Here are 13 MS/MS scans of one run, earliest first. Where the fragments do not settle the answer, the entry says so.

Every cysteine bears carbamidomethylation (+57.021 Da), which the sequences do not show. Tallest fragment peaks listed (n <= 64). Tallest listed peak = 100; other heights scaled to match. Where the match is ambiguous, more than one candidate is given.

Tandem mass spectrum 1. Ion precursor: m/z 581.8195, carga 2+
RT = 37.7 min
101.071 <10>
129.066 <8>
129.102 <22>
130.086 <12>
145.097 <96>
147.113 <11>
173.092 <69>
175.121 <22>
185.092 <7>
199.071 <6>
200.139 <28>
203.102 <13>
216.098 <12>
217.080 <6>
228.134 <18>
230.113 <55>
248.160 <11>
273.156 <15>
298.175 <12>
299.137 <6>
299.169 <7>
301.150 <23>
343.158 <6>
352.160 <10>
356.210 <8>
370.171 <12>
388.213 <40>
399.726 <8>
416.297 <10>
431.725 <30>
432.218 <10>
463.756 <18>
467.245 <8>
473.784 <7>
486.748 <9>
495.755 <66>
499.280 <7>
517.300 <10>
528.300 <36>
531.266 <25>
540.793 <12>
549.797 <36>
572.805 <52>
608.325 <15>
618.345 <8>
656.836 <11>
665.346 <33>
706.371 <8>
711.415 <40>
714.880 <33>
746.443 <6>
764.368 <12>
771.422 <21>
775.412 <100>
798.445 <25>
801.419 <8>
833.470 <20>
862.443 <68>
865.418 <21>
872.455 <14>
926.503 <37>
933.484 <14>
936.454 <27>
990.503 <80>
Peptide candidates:
* ESISKADALTK 0.90
Precursor mass error: +0.3 ppm | Share of listed intensity explained: 12% | Measured neutral mass: 1161.624 Da | Order taken from the database: A6-L9
Explained peaks:
147.113,y1
248.160,y2
618.345,y6
746.443,y7
833.470,y8
473.784,y9^2+
517.300,y10^2+
217.080,b2
129.102,y1-H2O
130.086,y1-NH3
199.071,b2-H2O
572.805,precursor-H2O^2+

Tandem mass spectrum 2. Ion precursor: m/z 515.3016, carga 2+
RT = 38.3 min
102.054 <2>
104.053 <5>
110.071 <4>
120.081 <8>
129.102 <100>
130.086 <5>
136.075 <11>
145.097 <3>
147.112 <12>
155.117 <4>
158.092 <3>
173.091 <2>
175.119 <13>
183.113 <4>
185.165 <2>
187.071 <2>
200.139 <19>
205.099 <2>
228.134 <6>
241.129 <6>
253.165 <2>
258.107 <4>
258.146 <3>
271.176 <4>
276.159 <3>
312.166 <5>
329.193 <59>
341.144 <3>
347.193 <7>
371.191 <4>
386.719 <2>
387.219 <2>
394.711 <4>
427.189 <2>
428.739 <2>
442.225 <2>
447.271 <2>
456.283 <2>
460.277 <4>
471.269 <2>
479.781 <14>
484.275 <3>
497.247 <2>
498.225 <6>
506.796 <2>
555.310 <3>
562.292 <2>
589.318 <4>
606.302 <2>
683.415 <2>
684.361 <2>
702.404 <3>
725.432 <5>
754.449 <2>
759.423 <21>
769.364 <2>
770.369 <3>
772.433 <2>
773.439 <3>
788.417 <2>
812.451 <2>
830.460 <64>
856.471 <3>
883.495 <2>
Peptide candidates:
* AKAGLEIAEK 0.99
Precursor mass error: +2.0 ppm | Share of listed intensity explained: 59% | Measured neutral mass: 1028.589 Da | Order taken from the database: none
Explained peaks:
147.112,y1
276.159,y2
347.193,y3
460.277,y4
589.318,y5
702.404,y6
759.423,y7
830.460,y8
479.781,y9^2+
200.139,b2
271.176,b3
683.415,b7
754.449,b8
883.495,b9
129.102,y1-H2O
130.086,y1-NH3
258.146,y2-H2O
812.451,y8-H2O
471.269,y9-NH3^2+
183.113,b2-NH3
253.165,b3-H2O
371.191,internal AGLE
102.054,Imm-E

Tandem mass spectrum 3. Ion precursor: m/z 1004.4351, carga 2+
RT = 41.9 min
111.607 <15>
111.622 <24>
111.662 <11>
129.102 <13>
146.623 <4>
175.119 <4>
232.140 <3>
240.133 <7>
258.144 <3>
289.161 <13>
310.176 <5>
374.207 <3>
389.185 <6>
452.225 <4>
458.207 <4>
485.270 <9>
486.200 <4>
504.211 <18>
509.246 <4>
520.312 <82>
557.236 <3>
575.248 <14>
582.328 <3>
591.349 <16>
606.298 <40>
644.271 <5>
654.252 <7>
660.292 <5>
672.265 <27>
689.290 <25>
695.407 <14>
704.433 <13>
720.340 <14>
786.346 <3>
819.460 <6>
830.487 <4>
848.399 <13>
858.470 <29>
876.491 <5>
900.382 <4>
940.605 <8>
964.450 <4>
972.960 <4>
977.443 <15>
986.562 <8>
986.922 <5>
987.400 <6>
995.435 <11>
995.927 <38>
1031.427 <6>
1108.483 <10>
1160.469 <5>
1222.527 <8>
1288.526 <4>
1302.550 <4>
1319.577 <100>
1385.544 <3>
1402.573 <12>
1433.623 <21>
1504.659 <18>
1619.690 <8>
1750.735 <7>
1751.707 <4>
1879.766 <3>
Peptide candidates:
* KEMDANPNMEQNPGYGGR 0.99
Precursor mass error: -0.9 ppm | Share of listed intensity explained: 61% | Measured neutral mass: 2006.856 Da | Order taken from the database: none
Explained peaks:
175.119,y1
232.140,y2
289.161,y3
452.225,y4
509.246,y5
606.298,y6
720.340,y7
848.399,y8
977.443,y9
1108.483,y10
1222.527,y11
1319.577,y12
660.292,y12^2+
1433.623,y13
1504.659,y14
1619.690,y15
1750.735,y16
1879.766,y17
258.144,b2
389.185,b3
504.211,b4
575.248,b5
689.290,b6
786.346,b7
900.382,b8
1031.427,b9
1160.469,b10
1288.526,b11
1402.573,b12
1302.550,y12-NH3
240.133,b2-H2O
486.200,b4-H2O
557.236,b5-H2O
672.265,b6-NH3
1385.544,b12-NH3
995.435,precursor-H2O^2+
995.927,precursor-NH3^2+

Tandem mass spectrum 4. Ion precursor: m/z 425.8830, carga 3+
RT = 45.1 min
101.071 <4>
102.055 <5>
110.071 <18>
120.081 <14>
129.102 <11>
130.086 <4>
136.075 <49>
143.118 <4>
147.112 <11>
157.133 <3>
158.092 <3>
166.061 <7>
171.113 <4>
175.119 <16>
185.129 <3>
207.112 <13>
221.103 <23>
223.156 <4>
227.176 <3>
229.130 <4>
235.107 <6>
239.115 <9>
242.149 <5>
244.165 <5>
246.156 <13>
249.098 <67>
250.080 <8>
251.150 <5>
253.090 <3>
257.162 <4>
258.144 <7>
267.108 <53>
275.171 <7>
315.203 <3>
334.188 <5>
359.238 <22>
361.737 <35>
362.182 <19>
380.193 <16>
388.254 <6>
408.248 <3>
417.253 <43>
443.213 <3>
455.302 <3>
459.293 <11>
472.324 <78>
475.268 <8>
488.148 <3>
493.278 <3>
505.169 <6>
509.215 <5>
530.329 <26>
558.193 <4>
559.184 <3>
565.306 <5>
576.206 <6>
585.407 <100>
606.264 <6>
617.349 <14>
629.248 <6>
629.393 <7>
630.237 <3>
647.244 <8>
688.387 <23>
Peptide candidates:
* QSCEAAVAAIQK 0.90
Precursor mass error: -1.3 ppm | Share of listed intensity explained: 16% | Measured neutral mass: 1274.627 Da | Order taken from the database: Q1-E4
Explained peaks:
147.112,y1
275.171,y2
388.254,y3
459.293,y4
530.329,y5
629.393,y6
315.203,y6^2+
505.169,b4
576.206,b5
647.244,b6
129.102,y1-H2O
130.086,y1-NH3
257.162,y2-H2O
258.144,y2-NH3
488.148,b4-NH3
558.193,b5-H2O
559.184,b5-NH3
101.071,a1
102.055,Imm-E
Likely also present: EHILLAR (2+), giving y1 175.119, y2 246.156, b2 267.108, y3 359.238, b3 380.193, y4 472.324, b4 493.278, y5 585.407

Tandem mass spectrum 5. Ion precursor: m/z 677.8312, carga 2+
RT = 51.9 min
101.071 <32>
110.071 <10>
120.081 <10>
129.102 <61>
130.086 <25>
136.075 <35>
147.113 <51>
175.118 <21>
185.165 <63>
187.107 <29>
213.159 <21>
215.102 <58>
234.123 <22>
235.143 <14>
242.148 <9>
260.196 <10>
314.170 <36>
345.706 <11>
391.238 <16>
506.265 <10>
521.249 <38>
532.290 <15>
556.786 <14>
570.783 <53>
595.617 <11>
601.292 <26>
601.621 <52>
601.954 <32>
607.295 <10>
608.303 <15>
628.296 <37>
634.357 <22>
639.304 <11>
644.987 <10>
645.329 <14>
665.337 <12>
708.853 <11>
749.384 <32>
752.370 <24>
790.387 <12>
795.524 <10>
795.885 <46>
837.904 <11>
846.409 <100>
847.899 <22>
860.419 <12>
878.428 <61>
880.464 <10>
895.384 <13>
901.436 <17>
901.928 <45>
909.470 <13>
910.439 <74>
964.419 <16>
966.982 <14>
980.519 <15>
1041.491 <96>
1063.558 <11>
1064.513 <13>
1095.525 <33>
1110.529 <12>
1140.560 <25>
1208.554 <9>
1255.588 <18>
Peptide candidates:
* VDVYEDKDMLK 0.99
Precursor mass error: -0.6 ppm | Share of listed intensity explained: 44% | Measured neutral mass: 1353.648 Da | Order taken from the database: none
Explained peaks:
147.113,y1
260.196,y2
391.238,y3
506.265,y4
634.357,y5
749.384,y6
878.428,y7
1041.491,y8
521.249,y8^2+
1140.560,y9
570.783,y9^2+
1255.588,y10
628.296,y10^2+
215.102,b2
314.170,b3
964.419,b8
1208.554,b10
129.102,y1-H2O
130.086,y1-NH3
860.419,y7-H2O
187.107,a2
136.075,Imm-Y

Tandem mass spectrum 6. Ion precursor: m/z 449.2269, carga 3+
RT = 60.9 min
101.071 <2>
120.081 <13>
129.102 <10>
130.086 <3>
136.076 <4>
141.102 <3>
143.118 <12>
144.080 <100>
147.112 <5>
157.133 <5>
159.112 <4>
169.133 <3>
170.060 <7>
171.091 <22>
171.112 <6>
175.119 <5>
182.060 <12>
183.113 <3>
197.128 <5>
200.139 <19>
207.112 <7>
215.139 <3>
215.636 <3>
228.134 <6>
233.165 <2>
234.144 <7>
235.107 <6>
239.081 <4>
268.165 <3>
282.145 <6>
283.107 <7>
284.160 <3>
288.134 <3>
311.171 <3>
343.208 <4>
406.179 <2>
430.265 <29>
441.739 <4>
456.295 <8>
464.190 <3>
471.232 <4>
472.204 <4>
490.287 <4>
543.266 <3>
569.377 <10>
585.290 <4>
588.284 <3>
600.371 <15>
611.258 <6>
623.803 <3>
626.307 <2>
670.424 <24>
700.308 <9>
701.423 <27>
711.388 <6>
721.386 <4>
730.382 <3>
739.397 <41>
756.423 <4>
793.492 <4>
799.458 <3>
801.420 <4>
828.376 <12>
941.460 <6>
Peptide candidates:
* VASFLQDICHR 0.90
Precursor mass error: -1.5 ppm | Share of listed intensity explained: 13% | Measured neutral mass: 1344.659 Da | Order taken from the database: S3-F4, Q6-D7, C9-H10
Explained peaks:
175.119,y1
472.204,y3
585.290,y4
828.376,y6
941.460,y7
471.232,y7^2+
588.284,y9^2+
623.803,y10^2+
171.112,b2
406.179,y6-NH3^2+
143.118,a2
101.071,Imm-Q
120.081,Imm-F

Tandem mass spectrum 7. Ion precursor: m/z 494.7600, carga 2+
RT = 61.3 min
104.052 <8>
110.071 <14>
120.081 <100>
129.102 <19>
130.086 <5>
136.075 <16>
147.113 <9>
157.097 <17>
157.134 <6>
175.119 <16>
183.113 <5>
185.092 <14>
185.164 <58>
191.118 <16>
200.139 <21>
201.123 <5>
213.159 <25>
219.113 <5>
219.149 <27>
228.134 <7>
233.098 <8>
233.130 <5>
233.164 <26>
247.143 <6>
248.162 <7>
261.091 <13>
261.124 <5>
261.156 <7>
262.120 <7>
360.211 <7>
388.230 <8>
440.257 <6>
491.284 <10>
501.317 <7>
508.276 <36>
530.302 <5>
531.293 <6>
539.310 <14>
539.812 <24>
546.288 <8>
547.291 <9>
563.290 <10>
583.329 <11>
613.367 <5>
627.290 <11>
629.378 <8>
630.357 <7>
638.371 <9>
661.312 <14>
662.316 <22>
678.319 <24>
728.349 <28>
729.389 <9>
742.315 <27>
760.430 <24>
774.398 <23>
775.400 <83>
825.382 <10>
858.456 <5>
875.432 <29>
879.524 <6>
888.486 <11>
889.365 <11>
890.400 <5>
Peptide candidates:
* IFGYPYTK 0.99
Precursor mass error: -1.1 ppm | Share of listed intensity explained: 28% | Measured neutral mass: 987.505 Da | Order taken from the database: G3-Y4, P5-Y6
Explained peaks:
147.113,y1
248.162,y2
508.276,y4
728.349,y6
875.432,y7
261.156,b2
129.102,y1-H2O
130.086,y1-NH3
233.164,a2
120.081,Imm-F
136.075,Imm-Y

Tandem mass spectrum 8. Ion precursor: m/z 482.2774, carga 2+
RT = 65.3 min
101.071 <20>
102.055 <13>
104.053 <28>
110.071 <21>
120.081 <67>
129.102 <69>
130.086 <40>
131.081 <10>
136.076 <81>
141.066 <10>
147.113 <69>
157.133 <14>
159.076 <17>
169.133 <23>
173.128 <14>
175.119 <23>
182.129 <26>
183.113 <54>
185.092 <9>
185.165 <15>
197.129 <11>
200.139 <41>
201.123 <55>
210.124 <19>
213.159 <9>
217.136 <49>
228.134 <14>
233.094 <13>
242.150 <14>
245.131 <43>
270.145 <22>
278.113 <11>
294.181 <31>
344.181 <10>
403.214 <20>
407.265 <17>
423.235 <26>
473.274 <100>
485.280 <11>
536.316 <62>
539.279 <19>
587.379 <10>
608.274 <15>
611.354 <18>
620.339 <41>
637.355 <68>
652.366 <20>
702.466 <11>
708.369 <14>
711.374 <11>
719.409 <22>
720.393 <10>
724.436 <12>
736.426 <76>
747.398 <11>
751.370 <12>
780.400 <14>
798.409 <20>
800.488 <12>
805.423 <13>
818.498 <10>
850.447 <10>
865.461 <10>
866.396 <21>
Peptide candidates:
* QVVTELFK 0.99
Precursor mass error: -3.6 ppm | Share of listed intensity explained: 49% | Measured neutral mass: 962.540 Da | Order taken from the database: Q1-V2, T4-E5
Explained peaks:
147.113,y1
294.181,y2
407.265,y3
637.355,y5
736.426,y6
228.134,b2
129.102,y1-H2O
130.086,y1-NH3
210.124,b2-H2O
539.279,b5-H2O
652.366,b6-H2O
101.071,a1
200.139,a2
473.274,precursor-H2O^2+
173.128,internal VT-CO
183.113,internal VT-H2O
201.123,internal VT
344.181,internal TEL
102.055,Imm-E
120.081,Imm-F
Likely also present: TNRIPESIITFR (3+), giving y1 175.119, y3 423.235, b4 485.280, y4 536.316, b6 711.374, b7 798.409

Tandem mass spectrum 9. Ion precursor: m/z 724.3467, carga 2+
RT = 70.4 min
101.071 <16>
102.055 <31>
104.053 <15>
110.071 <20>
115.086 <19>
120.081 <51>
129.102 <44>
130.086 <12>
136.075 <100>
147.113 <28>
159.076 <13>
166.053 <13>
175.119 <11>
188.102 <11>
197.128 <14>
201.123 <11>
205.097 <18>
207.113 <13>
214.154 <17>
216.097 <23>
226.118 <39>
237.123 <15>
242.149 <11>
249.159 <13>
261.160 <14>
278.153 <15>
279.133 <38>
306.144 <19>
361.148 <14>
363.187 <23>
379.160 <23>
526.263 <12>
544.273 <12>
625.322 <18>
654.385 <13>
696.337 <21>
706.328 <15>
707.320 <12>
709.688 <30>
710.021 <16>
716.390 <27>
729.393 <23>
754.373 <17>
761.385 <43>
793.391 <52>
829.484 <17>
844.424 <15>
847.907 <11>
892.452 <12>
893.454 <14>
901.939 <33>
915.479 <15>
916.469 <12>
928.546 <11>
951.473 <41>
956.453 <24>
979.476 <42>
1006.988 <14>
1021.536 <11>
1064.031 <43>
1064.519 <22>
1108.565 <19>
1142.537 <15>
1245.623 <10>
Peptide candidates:
* FGTYGDAM(+15.99)LITDK 0.75
* NTYIYPPAFSM(+15.99)K 0.05
* anything else 0.20
More than one peptide fits the precursor and some of the fragments.
Measured neutral mass: 1446.679 Da
Explained peaks (first sequence):
147.113,y1
363.187,y3
979.476,y9
1142.537,y10
205.097,b2
306.144,b3
129.102,y1-H2O
130.086,y1-NH3
915.479,y9-CH4SO
278.153,a3
379.160,internal GTYG
104.053,Imm-M
120.081,Imm-F
136.075,Imm-Y

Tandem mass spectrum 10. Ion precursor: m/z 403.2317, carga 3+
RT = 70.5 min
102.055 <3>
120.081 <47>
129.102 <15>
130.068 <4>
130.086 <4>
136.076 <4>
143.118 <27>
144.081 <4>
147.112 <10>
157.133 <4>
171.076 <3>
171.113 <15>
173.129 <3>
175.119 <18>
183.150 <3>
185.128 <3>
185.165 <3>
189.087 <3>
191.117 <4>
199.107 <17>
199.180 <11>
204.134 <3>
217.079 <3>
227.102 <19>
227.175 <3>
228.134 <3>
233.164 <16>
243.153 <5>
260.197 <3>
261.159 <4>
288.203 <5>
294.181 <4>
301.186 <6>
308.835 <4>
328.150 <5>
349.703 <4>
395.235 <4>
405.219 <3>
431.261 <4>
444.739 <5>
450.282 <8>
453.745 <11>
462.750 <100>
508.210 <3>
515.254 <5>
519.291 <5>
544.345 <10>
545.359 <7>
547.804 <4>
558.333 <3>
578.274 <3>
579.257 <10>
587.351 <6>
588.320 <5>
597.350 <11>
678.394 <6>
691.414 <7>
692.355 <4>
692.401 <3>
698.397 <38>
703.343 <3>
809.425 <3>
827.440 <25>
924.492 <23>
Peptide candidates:
* LGLPETFFKR 0.99
Precursor mass error: -2.3 ppm | Share of listed intensity explained: 64% | Measured neutral mass: 1206.673 Da | Order taken from the database: F8-K9
Explained peaks:
175.119,y1
450.282,y3
597.350,y4
698.397,y5
349.703,y5^2+
827.440,y6
924.492,y7
462.750,y7^2+
308.835,y7^3+
519.291,y8^2+
547.804,y9^2+
171.113,b2
809.425,y6-H2O
405.219,y6-H2O^2+
453.745,y7-H2O^2+
143.118,a2
199.107,internal PE-CO
227.102,internal PE
328.150,internal PET
102.055,Imm-E
120.081,Imm-F

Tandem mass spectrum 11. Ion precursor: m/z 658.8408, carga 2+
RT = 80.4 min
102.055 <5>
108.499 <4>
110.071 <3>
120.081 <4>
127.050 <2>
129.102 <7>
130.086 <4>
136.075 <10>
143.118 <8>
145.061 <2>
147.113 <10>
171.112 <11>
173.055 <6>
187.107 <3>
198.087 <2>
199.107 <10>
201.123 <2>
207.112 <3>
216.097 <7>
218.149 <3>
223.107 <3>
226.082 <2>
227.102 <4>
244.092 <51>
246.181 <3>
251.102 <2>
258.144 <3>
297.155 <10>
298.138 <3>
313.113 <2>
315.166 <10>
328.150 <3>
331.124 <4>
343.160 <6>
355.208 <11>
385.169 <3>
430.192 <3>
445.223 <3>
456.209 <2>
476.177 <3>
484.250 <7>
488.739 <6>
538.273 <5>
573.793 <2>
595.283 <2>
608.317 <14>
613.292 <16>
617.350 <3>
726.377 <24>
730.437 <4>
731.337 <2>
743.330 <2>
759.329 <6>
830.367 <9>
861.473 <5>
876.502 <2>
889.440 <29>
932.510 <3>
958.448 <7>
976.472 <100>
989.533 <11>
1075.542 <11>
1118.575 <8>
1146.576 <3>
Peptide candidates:
* TPEGAMLEELVK 0.99
Precursor mass error: -1.8 ppm | Share of listed intensity explained: 21% | Measured neutral mass: 1315.667 Da | Order taken from the database: E8-L10
Explained peaks:
147.113,y1
246.181,y2
617.350,y5
730.437,y6
861.473,y7
932.510,y8
989.533,y9
1118.575,y10
608.317,y11^2+
199.107,b2
328.150,b3
385.169,b4
456.209,b5
129.102,y1-H2O
130.086,y1-NH3
171.112,a2
102.055,Imm-E

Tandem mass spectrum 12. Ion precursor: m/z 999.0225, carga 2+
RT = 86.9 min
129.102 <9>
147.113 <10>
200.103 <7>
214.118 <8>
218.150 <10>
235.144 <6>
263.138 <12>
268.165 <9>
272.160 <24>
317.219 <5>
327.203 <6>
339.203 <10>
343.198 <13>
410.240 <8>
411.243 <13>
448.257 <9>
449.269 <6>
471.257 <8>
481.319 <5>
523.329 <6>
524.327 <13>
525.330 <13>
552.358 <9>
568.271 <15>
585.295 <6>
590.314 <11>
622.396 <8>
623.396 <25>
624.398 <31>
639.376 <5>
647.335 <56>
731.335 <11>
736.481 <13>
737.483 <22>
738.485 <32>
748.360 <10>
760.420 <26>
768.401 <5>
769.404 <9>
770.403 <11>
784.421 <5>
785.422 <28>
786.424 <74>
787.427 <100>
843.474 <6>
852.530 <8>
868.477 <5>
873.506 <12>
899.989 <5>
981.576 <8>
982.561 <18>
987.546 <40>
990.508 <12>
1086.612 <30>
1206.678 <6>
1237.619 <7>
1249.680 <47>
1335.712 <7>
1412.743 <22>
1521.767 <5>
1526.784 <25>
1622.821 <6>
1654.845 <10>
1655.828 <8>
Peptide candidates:
* TGIAQNYYVNIIGGSEVAK 0.50
* TGIAQNYYVNLIGGSEVAK 0.50
Mass alone cannot separate the I and L versions.
Measured neutral mass: 1996.030 Da
Explained peaks (first sequence):
147.113,y1
218.150,y2
317.219,y3
590.314,y6
647.335,y7
760.420,y8
873.506,y9
987.546,y10
1086.612,y11
1249.680,y12
1412.743,y13
1526.784,y14
1654.845,y15
272.160,b3
343.198,b4
471.257,b5
585.295,b6
748.360,b7
1237.619,b11
129.102,y1-H2O
568.271,b6-NH3
731.335,b7-NH3
990.508,precursor-NH3^2+
200.103,internal AQ
214.118,internal VN
235.144,internal YV-CO
263.138,internal YV
327.203,internal VNI

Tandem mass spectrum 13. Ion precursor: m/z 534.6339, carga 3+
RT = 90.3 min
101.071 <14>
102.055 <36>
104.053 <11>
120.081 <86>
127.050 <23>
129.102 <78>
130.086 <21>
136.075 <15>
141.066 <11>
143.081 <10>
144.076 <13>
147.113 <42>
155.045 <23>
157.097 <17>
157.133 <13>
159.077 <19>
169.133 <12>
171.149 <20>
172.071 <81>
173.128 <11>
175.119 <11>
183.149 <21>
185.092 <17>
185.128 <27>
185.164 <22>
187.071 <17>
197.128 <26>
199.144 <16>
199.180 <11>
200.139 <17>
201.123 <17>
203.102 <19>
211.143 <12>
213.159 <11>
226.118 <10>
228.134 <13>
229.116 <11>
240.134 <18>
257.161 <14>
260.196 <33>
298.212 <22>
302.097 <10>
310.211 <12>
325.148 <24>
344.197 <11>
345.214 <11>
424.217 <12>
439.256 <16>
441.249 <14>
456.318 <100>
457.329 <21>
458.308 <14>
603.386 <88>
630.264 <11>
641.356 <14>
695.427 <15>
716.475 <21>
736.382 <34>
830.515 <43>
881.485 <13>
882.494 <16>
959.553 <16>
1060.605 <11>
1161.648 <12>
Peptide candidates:
* GNIGVTTENIFPVIK 0.99
Precursor mass error: -1.6 ppm | Share of listed intensity explained: 67% | Measured neutral mass: 1600.880 Da | Order taken from the database: G1-N2, I3-V5, P12-V13
Explained peaks:
147.113,y1
260.196,y2
456.318,y4
603.386,y5
716.475,y6
830.515,y7
959.553,y8
1060.605,y9
1161.648,y10
172.071,b2
441.249,b5
129.102,y1-H2O
130.086,y1-NH3
155.045,b2-NH3
325.148,b4-NH3
424.217,b5-NH3
144.076,a2
257.161,a3
157.097,internal GV
169.133,internal PV-CO
173.128,internal VT-CO
185.092,internal TT-H2O
185.164,internal VI-CO
197.128,internal PV
200.139,internal NI-CO
201.123,internal VT
203.102,internal TT
213.159,internal VI
228.134,internal NI
310.211,internal PVI
344.197,internal FPV
102.055,Imm-E
120.081,Imm-F

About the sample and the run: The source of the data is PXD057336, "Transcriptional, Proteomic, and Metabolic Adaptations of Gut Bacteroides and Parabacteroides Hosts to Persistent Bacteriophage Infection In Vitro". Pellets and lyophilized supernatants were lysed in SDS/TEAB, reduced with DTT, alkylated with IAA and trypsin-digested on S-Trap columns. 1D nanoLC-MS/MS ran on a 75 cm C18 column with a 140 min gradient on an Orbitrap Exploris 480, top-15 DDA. The protease here was trypsin. Acquisition details: instrument Orbitrap Exploris 480, fragmentation HCD.